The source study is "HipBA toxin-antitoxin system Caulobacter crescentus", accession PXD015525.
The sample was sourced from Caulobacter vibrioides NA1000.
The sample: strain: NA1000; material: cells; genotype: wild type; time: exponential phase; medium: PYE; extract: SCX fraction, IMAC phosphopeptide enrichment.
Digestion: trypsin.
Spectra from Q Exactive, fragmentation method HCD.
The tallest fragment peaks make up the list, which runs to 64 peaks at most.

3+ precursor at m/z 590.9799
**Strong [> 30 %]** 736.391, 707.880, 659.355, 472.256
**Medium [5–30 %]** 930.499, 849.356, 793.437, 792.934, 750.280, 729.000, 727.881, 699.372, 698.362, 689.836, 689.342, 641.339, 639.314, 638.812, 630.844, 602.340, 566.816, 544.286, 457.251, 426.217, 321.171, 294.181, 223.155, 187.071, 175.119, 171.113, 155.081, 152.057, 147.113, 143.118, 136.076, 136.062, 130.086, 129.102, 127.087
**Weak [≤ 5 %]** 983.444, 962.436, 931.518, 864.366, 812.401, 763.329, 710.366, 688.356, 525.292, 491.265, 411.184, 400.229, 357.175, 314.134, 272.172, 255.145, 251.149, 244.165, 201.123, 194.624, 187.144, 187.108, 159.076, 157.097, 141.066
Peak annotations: 175.119 = y1, 272.172 = y2, 566.816 = y9++, 630.844 = y11++, 659.355 = y12++, 707.880 = y13++, 736.391 = y14++, 491.265 = y14+++, 792.934 = y15++, 187.071 = b2, 357.175 = b4, 639.314 = b8, 255.145 = y2-NH3, 699.372 = y13-NH3++, 727.881 = y14-NH3++, 159.076 = a2, 127.087 = int(GP-CO), 143.118 = int(IG-CO), 155.081 = int(GP), 171.113 = int(IG), 201.123 = int(TV), 136.076 = imm. Y, 793.437 = y15++ M+1
First choice: ADIGPGGATVVNQRYPR, probability 99%
Monoisotopic mass: 1769.9173 Da
Error: +0.3 ppm
Matched intensity: 57%
Cleavages seen: 8 of 16
Taxon: Caulobacter vibrioides
Precursor neutral mass: 1769.918 Da